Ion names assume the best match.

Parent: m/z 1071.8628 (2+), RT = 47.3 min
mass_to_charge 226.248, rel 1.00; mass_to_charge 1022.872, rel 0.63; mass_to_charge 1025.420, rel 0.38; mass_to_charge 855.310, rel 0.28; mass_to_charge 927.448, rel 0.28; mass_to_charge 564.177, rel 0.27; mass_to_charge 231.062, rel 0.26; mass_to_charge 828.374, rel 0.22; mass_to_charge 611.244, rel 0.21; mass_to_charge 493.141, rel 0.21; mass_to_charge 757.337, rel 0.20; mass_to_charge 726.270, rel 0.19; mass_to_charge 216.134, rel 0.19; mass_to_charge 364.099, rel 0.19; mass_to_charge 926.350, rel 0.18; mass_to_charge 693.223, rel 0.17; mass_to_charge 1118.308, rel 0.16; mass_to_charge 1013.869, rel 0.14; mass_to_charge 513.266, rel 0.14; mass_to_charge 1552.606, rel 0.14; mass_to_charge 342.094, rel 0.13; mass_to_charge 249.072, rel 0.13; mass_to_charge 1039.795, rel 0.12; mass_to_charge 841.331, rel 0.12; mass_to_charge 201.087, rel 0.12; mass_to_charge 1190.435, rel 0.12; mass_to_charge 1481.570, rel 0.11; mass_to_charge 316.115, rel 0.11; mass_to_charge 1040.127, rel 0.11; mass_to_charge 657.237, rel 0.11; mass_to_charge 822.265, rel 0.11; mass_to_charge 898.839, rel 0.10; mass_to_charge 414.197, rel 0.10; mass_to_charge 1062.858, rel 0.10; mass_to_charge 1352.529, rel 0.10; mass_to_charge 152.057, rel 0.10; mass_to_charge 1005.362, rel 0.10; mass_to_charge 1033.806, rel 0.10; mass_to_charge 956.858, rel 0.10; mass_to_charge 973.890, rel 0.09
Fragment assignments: 249.072 y2, 364.099 y3, 493.141 y4, 564.177 y5, 693.223 y6, 822.265 y7, 1118.308 y9, 216.134 b2, 611.244 b5, 726.270 b6, 855.310 b7, 926.350 b8, 1025.420 b9, 231.062 y2-H2O, 1190.435 y11-H3PO4, 414.197 b4-H3PO4, 513.266 b5-H3PO4, 757.337 b7-H3PO4, 828.374 b8-H3PO4, 927.448 b9-H3PO4, 1352.529 b12-H3PO4, 1481.570 b13-H3PO4, 1552.606 b14-H3PO4, 841.331 b15-H3PO4(2+), 898.839 b16-H3PO4(2+), 1022.872 parent-H3PO4(2+), 1062.858 parent-H2O(2+), 201.087 int(EA), 316.115 int(DEA)
Rank 1: SKS[Phospho]EVDEAVS[Phospho]EEEAEDDD (prob. 0.95) / S[Phospho]KSEVDEAVS[Phospho]EEEAEDDD (prob. 0.05)
Molecular formula: C77H121N19O48P2; Monoisotopic mass: 2141.7087 Da; Bond coverage: 12 of 17; Neutral mass: 2141.711 Da; Residues the ladder does not order: S1-K2, S3-V5, S10-E11

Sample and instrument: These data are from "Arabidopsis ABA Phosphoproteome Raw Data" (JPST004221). Sample species: Arabidopsis thaliana. Recorded for this sample: strain: Col-0; genotype: wild type; material: root; treatment: abscisic acid (ABA); dose: 50 µM; time: 0 min; extract: phosphopeptide enrichment (HAMMOC). Protease: trypsin. Fragmentation by HCD; spectra measured on Q Exactive.